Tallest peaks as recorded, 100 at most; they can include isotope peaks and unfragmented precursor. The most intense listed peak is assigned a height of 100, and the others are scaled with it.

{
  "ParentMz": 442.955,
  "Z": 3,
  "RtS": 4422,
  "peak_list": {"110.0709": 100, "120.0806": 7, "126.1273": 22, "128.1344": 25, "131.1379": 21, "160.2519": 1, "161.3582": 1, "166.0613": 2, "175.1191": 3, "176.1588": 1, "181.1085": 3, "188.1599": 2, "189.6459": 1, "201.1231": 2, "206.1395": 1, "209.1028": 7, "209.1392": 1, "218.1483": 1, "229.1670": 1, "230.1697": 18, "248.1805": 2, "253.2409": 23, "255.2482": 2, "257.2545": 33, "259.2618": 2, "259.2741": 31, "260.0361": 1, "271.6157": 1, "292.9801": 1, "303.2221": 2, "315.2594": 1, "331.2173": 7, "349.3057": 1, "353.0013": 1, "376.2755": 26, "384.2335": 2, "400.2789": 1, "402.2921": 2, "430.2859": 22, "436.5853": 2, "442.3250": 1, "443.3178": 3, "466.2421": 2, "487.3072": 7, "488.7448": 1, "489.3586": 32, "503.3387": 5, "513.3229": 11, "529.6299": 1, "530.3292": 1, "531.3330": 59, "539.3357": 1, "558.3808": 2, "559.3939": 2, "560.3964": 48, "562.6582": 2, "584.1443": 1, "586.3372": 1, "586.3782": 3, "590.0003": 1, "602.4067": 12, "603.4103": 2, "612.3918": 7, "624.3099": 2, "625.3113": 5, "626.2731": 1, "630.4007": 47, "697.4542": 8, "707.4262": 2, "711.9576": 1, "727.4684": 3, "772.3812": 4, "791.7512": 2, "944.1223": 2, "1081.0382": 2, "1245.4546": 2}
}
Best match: [+229.1629]-TVTVHALK[+229.1629] 99%
Modified residues: a TMT 6/10/11-plex tag on the N-terminus and a TMT 6/10/11-plex tag on K8
Formula: C55[13C]8H109N13[15N]2O15
Theoretical neutral mass: 1325.8437 Da
Cleavages seen: 7 of 7
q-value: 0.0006
Taxon: Mytilus galloprovincialis
Order taken from the database: none
Annotated peaks:
376.2755  y1
489.3586  y2
560.3964  y3
697.4542  y4
331.2173  b1
430.2859  b2
531.3330  b3
630.4007  b4
384.2335  b5++
513.3229  b3-H2O
612.3918  b4-H2O
303.2221  a1
402.2921  a2
503.3387  a3
602.4067  a4
181.1085  int HA-CO
201.1231  int VT
209.1028  int HA
110.0709  imm(H)
230.1697  tag ion
126.1273  reporter
128.1344  reporter
131.1379  reporter
603.4103  a4 13C

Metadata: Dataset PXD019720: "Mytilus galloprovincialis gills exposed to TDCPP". This sample is of Mytilus galloprovincialis origin. Proteolytic enzyme: trypsin. The mass spectrometer used for acquisition was LTQ Orbitrap Elite.